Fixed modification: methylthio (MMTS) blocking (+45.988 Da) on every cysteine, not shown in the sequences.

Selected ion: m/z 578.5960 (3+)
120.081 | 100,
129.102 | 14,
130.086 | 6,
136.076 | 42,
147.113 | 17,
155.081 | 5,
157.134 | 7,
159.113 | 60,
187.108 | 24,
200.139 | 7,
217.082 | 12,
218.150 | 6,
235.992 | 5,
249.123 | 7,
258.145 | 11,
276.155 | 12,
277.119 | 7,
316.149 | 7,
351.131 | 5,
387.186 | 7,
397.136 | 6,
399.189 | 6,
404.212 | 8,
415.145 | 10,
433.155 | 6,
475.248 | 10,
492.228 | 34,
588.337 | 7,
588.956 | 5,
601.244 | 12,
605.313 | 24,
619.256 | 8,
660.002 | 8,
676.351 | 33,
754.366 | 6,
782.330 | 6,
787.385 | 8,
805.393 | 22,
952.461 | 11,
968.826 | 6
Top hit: SVETSDYFEAISEEK (99%)
Calculated mass: 1732.7679 Da
Mass error: -1.0 ppm
Bond coverage: 10 of 14
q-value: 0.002
Order not shown by the fragments: S1-V2, T4-D6, S12-E13
What each peak is:
- imm(F), 120.081
- y1-H2O+, 129.102
- y1-NH3+, 130.086
- imm(Y), 136.076
- y1+, 147.113
- a2+, 159.113
- b2+, 187.108
- internal SE, 217.082
- internal FE-CO, 249.123
- y2-H2O+, 258.145
- y2+, 276.155
- internal FE, 277.119
- b3+, 316.149
- y3-H2O+, 387.186
- b4-H2O+, 399.189
- internal ETSD, 433.155
- y4+, 492.228
- b6-H2O+, 601.244
- y5+, 605.313
- b6+, 619.256
- y6+, 676.351
- y7-H2O+, 787.385
- y7+, 805.393
- y8+, 952.461

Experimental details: Sampled organism(s): Marchantia polymorpha. Cleaved with trypsin. Measured on Orbitrap Exploris 480 (HCD).